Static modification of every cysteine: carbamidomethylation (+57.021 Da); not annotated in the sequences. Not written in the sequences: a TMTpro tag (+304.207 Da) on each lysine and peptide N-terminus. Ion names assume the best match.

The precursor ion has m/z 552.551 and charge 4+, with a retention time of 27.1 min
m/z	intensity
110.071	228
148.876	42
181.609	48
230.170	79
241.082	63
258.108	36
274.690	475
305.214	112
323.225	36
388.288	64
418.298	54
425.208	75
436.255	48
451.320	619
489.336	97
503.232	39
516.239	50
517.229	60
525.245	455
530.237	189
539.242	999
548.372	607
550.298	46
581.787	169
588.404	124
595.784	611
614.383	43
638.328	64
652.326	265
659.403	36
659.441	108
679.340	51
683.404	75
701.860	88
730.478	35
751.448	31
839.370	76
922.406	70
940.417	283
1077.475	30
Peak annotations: 110.071: imm H; 258.108: int QE; 274.690: y2++; 305.214: cleaved tag; 436.255: b1; 451.320: y1; 530.237: b6-H2O++; 539.242: b6++; 548.372: y2; 550.298: b2; 595.784: b7++; 652.326: b8++; 659.403: y3-H2O; 679.340: b3; 701.860: b9++; 839.370: b4; 922.406: b5-H2O; 940.417: b5; 1077.475: b6
Best match: MNECTHLIVQEPK
How sure: 99%
PTMs: only the fixed ones
Share of listed intensity explained: 73%
Bonds covered: 11 of 12
Protein: DNA topoisomerase 2-binding protein 1 (TOPBP1, Q92547)
Order not shown by the fragments: Q10-E11

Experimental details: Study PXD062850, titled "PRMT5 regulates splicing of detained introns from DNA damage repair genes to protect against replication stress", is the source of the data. The sample was prepared from Homo sapiens. Sample details: material: Merkel cell carcinoma cells. For digestion, trypsin was used. Mass spectrometer Orbitrap Eclipse, fragmentation HCD.